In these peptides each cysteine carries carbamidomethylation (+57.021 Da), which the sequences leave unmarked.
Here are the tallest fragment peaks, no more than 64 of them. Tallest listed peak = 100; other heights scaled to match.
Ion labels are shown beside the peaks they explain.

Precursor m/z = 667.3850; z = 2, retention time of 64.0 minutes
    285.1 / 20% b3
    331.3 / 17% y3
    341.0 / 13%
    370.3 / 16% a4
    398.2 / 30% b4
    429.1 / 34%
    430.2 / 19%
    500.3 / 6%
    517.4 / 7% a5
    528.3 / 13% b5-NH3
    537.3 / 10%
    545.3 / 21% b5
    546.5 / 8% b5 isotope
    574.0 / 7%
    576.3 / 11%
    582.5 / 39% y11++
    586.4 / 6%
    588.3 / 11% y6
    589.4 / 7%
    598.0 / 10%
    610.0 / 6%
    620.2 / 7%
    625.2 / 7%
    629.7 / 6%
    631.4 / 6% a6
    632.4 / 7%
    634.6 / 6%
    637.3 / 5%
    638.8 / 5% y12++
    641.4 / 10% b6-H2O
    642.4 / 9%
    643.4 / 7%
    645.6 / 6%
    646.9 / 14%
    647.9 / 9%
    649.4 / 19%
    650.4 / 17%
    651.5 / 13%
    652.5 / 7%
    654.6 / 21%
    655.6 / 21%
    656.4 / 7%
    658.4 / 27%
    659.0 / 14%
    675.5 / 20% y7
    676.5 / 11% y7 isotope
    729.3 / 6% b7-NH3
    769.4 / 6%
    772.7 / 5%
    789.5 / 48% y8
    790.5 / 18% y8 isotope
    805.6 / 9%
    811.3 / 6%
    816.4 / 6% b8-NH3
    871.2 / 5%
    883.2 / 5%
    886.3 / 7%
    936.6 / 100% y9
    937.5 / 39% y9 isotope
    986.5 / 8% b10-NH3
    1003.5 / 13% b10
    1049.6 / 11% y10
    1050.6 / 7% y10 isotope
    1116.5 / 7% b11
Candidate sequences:
- GLNIFNSSAVLAK, 0.99
Chemical formula: C60H100N16O18
Error: +11.5 ppm
Share of listed intensity explained: 56%
Backbone bonds with an ion: 9 of 12
Measured neutral mass: 1332.755 Da

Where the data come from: Conditions of this sample: organism: Azotobacter chroococcum; strain: NCIMB 8003; material: cells. Digestion enzyme: trypsin. Fragmentation was carried out by CID, with Orbitrap Fusion as the instrument. MS2 resolution: low (0.5 m/z tolerance).